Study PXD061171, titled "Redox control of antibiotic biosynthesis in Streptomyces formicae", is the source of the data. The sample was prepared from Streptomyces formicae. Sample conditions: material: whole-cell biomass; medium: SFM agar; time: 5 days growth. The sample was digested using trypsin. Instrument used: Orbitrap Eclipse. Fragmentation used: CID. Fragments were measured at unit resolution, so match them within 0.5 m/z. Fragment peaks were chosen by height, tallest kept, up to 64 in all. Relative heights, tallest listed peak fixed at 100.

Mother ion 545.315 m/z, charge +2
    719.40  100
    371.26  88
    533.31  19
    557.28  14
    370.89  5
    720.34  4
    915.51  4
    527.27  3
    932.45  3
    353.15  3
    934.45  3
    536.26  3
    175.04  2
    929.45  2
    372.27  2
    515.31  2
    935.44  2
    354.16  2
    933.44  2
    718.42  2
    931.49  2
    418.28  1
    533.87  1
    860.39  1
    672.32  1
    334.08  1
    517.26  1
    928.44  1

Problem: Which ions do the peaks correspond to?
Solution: 175.04 y1, 353.15 y3-H2O, 371.26 y3, 372.27 y3 13C, 418.28 b1, 515.31 b2-H2O, 533.31 b2, 536.26 precursor-H2O++, 557.28 y5, 719.40 b4, 720.34 b4 13C, 915.51 b6

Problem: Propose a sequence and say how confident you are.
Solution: [+304.2071]-LDADPVR
ID confidence: 0.99